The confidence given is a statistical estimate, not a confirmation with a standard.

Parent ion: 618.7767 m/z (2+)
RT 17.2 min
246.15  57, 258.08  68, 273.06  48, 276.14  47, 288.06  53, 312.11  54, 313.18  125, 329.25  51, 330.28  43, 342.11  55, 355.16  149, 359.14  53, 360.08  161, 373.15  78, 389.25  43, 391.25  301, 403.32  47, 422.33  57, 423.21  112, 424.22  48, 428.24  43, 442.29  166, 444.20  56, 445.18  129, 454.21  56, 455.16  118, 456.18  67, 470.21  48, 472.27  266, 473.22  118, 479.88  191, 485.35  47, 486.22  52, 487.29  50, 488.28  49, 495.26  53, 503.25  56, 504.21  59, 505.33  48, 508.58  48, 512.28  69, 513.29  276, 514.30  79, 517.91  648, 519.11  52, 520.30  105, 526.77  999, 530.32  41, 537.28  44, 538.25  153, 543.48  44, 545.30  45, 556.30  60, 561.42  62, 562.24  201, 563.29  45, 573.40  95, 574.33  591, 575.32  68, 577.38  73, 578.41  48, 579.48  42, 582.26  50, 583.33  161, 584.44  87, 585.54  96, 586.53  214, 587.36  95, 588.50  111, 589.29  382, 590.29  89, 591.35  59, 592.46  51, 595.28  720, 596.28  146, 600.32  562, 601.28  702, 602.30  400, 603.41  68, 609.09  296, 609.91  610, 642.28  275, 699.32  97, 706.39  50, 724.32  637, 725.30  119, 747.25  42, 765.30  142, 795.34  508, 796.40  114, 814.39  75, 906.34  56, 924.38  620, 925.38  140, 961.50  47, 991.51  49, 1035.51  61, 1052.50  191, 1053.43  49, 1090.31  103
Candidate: ALQEAEGN(+0.98)M(+15.99)EK, firm
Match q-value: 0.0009
Protein match: Elongation factor Ts (tsf, Q185S9)
Location: 26-36
Observed mass: 1235.539 Da
Order not shown by the fragments: E10-K11
Fragment assignments: 276.14 (y2); 313.18 (b3); 423.21 (y3); 442.29 (b4); 495.26 (b5-H2O); 513.29 (b5); 514.30 (b5 iso1); 520.30 (y4-H2O); 526.77 (y9++); 538.25 (y4); 583.33 (y10++); 595.28 (y5); 596.28 (y5 iso1); 609.91 (precursor-H2O++); 642.28 (b6); 699.32 (b7); 706.39 (y6-H2O); 724.32 (y6); 725.30 (y6 iso1); 795.34 (y7); 814.39 (b8); 906.34 (y8-H2O); 924.38 (y8); 925.38 (y8 iso1); 961.50 (b9); 1035.51 (y9-NH3); 1052.50 (y9); 1053.43 (y9 iso1)

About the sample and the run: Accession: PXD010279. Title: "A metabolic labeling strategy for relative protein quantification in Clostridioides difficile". This sample is of Clostridioides difficile 630 origin. The study establishes 15N metabolic labeling for relative protein quantification in Clostridioides difficile 630Δerm. Cytosolic proteomes of cells grown in complex medium (BHI) and two minimal media (CDMM, CDCM), harvested in late exponential and early stationary phase in biological triplicates, were spiked with a 15N-labelled heavy standard and compared with label-free quantification (NSAF, LFQ). Experimental condition: strain: 630Δerm; material: cells; extract: cytosolic protein fraction; medium: brain heart infusion (BHI) complex medium; time: late exponential phase; internal standard: 15N-labelled cells grown on 15N-CDCM. Digested with trypsin. Fragmentation was carried out by CID, with LTQ Orbitrap Velos as the instrument. Expect fragment mass errors of up to 0.5 m/z.